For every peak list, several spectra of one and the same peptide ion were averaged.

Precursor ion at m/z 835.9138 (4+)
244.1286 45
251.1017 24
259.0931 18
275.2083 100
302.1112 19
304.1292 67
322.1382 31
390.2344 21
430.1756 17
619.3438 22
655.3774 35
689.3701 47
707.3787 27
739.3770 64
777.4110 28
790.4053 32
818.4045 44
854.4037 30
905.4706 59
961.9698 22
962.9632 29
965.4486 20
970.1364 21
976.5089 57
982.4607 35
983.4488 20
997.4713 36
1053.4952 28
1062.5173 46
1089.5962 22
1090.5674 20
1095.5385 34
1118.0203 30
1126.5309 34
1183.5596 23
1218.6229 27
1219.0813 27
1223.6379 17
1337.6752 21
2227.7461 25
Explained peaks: 275.2083 -> y2 +KK | 390.2344 -> y3 +D | 739.3770 -> y5 +WY | 854.4037 -> y6 +D | 982.4607 -> y7 +Q | 1095.5385 -> y8 +I | 1223.6379 -> y9 +K | 1337.6752 -> y10 +N | 790.4053 -> y12++ +LE | 961.9698 -> y15++ +NND | 997.4713 -> y16++ +A | 1126.5309 -> y18++ +EE | 322.1382 -> b3 +ASY | 777.4110 -> b7 | 905.4706 -> b8 +Q | 976.5089 -> b9 +A | 1089.5962 -> b10 +L | 1218.6229 -> b11 +E | 965.4486 -> y7-NH3 | 1053.4952 -> y17-NH3++ | 1118.0203 -> y18-NH3++ | 304.1292 -> b3-H2O | 244.1286 -> internal DK | 251.1017 -> internal SY | 259.0931 -> internal EE | 302.1112 -> internal DW | 430.1756 -> internal QDW | 983.4488 -> y7 M+1
Proposed sequence: ASYLDKVQALEEANNDLENKIQDWYDKK
Conf.: 99%
Mods: none
Molecular formula: C147H226N38O51
Explained intensity: 72%
Bonds covered: 17 of 27
Organism: Homo sapiens
Residues whose order the peaks leave open: A1-Y3, L4-V7, N14-D16, L17-E18, W24-Y25

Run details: Sample origin: Homo sapiens. Tandem mass spectra were obtained by HCD.